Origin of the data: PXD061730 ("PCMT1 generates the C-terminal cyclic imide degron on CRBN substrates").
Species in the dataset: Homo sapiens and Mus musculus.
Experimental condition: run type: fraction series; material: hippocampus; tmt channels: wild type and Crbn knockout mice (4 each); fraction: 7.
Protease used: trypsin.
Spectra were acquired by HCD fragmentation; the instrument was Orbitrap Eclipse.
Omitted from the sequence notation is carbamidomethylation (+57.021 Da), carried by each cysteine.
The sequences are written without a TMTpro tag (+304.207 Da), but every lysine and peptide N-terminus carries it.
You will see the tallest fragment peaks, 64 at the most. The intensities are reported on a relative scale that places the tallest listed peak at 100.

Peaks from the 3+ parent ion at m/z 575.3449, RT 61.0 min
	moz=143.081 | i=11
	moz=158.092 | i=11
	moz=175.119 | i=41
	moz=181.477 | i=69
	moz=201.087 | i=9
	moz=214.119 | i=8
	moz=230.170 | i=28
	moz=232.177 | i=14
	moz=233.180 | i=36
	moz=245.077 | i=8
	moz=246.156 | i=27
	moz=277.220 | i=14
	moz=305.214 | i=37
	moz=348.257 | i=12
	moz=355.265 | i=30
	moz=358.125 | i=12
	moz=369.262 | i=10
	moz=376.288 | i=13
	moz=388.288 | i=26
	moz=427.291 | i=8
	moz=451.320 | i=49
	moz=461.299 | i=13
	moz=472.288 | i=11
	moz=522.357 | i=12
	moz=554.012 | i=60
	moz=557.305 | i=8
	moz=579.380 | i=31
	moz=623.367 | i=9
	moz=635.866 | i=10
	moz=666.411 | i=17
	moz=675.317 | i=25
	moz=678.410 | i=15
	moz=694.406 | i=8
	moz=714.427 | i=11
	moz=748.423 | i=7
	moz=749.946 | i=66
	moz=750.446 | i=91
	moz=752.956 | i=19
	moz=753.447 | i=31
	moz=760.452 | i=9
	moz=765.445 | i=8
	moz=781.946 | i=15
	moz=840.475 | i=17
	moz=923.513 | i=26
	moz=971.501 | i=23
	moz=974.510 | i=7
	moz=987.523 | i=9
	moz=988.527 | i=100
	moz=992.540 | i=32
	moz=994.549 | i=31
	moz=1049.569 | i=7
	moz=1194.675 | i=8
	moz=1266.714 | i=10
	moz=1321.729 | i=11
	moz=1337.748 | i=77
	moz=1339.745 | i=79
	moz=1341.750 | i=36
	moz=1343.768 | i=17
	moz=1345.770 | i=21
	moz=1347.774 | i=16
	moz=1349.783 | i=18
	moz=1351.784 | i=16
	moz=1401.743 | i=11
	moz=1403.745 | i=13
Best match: KM(ox)SSSGAK
ID confidence: fairly confident
Share of listed intensity explained: 19%
Observed mass: 1723.013 Da
Residues whose order the peaks leave open: none
Peak labels: {"y1+": 451.320, "y2+": 522.357, "y3+": 579.380, "y4+": 666.411, "y5+": 753.447, "y6+": 840.475, "b1++": 369.262, "y7-CH4SO+": 923.513, "parent-CH4SO+++": 554.012, "cleaved tag": 305.214}